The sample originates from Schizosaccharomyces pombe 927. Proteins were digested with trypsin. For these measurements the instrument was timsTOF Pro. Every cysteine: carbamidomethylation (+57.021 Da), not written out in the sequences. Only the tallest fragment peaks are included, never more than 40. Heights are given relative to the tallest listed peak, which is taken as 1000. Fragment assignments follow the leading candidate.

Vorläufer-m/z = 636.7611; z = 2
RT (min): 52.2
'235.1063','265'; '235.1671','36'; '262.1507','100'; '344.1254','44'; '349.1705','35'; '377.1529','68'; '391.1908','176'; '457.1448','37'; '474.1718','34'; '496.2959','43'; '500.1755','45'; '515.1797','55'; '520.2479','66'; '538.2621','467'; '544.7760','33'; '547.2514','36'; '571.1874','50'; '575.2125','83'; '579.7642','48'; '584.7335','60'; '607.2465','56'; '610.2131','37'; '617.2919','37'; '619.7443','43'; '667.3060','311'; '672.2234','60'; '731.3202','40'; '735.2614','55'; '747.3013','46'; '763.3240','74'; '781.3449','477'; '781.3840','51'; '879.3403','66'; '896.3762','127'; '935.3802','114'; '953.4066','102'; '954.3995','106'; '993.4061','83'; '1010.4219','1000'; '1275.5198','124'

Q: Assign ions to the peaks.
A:
- y9, 1010.4219
- y6, 781.3449
- y4, 538.2621
- y5, 667.3060
- a2, 235.1063
- y3, 391.1908
- y7, 896.3762
- y8-H2O, 935.3802
- y8, 953.4066
- y2, 262.1507
- y9-NH3, 993.4061
- y6-H2O, 763.3240
- b4, 377.1529
- y4-H2O, 520.2479
- y7-NH3, 879.3403
- b7, 735.2614

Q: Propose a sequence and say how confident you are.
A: DFGGDNEFESR
Conf.: near certain

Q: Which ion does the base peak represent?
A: Peak m/z 1010.4219 -> y9: the last 9 residues (GGDNEFESR), charge 1+.

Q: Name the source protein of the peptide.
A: Inclusion body clearance protein IML2 (SPBC83.16c, O94699), residues 533 to 543.